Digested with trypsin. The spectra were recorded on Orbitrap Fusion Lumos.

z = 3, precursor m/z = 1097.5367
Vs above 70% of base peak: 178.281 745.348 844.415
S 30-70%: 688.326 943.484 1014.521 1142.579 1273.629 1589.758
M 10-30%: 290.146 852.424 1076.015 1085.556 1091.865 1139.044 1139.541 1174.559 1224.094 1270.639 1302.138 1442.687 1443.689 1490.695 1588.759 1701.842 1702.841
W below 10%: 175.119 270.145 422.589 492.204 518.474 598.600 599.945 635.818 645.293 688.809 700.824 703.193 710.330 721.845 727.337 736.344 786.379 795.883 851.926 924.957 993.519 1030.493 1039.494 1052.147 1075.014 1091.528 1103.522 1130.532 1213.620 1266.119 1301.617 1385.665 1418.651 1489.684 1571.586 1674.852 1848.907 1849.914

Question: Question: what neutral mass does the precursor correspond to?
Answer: 3289.588 Da. Working: subtract the proton mass 1.00728 from the m/z, then multiply by 3.

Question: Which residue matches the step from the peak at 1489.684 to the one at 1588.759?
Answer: Between the peaks lies a gap of 99.075, matching valine (V), for which the residue mass is 99.068.

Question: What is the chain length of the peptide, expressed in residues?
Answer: 32 residues.

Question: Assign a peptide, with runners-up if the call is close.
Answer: LSSITDWEDRNTAVLFGDGAGAAVVGPVSDDR (very strong)

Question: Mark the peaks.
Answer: y1+ at 175.119, b3-H2O+ at 270.145, y2+ at 290.146, y4+ at 492.204, y14++ at 635.818, y6+ at 688.326, b12-H2O++ at 700.824, y16++ at 721.845, y7-H2O+ at 727.337, b13-H2O++ at 736.344, y7+ at 745.348, y8+ at 844.415, y18++ at 851.926, y18++ isotope at 852.424, b16++ at 924.957, y9+ at 943.484, y10+ at 1014.521, b19-H2O++ at 1030.493, b19++ at 1039.494, b20++ at 1075.014, y11+ at 1085.556, precursor-H2O+++ at 1091.528, precursor-NH3+++ at 1091.865, b21++ at 1103.522, b22-NH3++ at 1130.532, b22++ at 1139.044, b22++ isotope at 1139.541, y12+ at 1142.579, b23++ at 1174.559, y13+ at 1213.620, b24++ at 1224.094, y14+ at 1270.639, b25++ at 1273.629, b26++ at 1302.138, y15+ at 1385.665, b12+ at 1418.651, y16+ at 1442.687, y16+ isotope at 1443.689, b13+ at 1489.684, b14+ at 1588.759, y17+ at 1589.758, b15+ at 1701.842, y18+ at 1702.841, b16+ at 1848.907, b16+ isotope at 1849.914

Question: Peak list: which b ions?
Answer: b12, b13, b14, b15, b16, b19, b20, b21, b22, b23, b24, b25 and b26.